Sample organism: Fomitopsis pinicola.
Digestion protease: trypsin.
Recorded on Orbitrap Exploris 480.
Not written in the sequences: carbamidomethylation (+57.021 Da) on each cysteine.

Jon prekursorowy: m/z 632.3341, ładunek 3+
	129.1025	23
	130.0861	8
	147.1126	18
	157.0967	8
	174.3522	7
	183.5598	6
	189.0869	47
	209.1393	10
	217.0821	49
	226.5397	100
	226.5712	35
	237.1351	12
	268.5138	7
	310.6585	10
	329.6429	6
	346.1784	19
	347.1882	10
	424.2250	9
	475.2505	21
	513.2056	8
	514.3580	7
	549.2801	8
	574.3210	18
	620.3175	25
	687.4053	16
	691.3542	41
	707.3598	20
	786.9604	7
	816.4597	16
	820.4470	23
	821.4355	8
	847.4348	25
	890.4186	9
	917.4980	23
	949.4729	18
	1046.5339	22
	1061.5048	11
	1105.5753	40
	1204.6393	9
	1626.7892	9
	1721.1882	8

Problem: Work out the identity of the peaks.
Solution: y_1-H2O at 129.1025 | y_1-NH3 at 130.0861 | y_1 at 147.1126 | internal VG at 157.0967 | a_2 at 209.1393 | b_2 at 237.1351 | b_7++ at 310.6585 | b_8++ at 346.1784 | b_10++ at 424.2250 | y_8++ at 475.2505 | b_6 at 549.2801 | b_7 at 620.3175 | b_8 at 691.3542 | y_6 at 707.3598 | y_7 at 820.4470 | y_17-NH3++ at 821.4355 | b_10 at 847.4348 | y_8 at 949.4729 | y_10 at 1105.5753 | y_11 at 1204.6393

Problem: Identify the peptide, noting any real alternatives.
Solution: HVSPAGAAVGVELSDTEKK, 0.98
Probably mixed in: SEETELVQAEK, 2+, precursor 631.81. Ions: b_2 at 217.0821 | y_5 at 574.3210 | y_6 at 687.4053 | y_8 at 917.4980 | y_9 at 1046.5339